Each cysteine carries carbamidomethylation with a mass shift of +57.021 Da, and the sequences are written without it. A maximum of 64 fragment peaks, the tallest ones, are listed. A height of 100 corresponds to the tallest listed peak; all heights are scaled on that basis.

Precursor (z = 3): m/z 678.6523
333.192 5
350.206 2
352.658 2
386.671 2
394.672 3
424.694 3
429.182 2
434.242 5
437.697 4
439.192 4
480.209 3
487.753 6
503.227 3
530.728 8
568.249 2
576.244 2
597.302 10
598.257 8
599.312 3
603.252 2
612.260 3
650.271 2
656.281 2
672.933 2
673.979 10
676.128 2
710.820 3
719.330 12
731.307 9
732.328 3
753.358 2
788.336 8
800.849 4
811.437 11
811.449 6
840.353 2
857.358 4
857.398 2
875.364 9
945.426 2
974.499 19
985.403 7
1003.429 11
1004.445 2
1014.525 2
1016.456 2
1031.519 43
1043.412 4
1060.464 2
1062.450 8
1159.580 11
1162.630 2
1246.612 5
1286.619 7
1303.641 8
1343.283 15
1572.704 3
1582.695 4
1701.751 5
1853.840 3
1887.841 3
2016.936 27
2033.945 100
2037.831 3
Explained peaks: 333.19 = y2 | 434.24 = y3 | 597.30 = y4 | 811.44 = y5 | 974.50 = y6 | 487.75 = y6 2+ | 1031.52 = y7 | 1159.58 = y8 | 1246.61 = y9 | 1303.64 = y10 | 568.25 = b6 | 731.31 = b7 | 788.34 = b8 | 394.67 = b8 2+ | 875.36 = b9 | 1003.43 = b10 | 1060.46 = b11 | 530.73 = b11 2+ | 612.26 = b12 2+ | 719.33 = b13 2+ | 800.85 = b14 2+ | 1701.75 = b15 | 1887.84 = b16 | 1286.62 = y10-NH3 | 753.36 = y12-H2O 2+ | 857.36 = b9-H2O | 429.18 = b9-H2O 2+ | 985.40 = b10-H2O | 1043.41 = b11-NH3 | 603.25 = b12-H2O 2+ | 710.82 = b13-NH3 2+ | 1582.70 = b14-H2O | 2033.95 = prec
Potential peptides:
1) THSQGGYGSQGYK[+86.0368]YTWK (good, 90%)
PTMs: hydroxyisobutyrylation on K13
Molecular formula: C92H128N24O29
Theoretical neutral mass: 2032.9279 Da
Error: +3.5 ppm
Share of listed intensity explained: 72%
Bonds covered: 11 of 16
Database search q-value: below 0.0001
Source protein: Phenylalanine--tRNA ligase alpha subunit (Farsa, Q8C0C7)
Residues: 299-315
Neutral mass: 2032.935 Da
Order not fixed by the main ion series: T1-G6

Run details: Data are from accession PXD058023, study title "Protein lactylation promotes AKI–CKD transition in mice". The material is from Mus musculus. The study asks whether protein lactylation drives the transition from acute kidney injury to chronic kidney disease in mice. Severe and moderate ischemic AKI models (35 or 25 min bilateral renal ischemia) were compared, and the lactylome of kidney tissue was profiled over time after injury. Experimental condition: material: kidney. Enzyme used for proteolysis: trypsin. Spectra were acquired on timsTOF Pro. Fragment m/z values are singly charged equivalents where a charge could be assigned, and as recorded otherwise.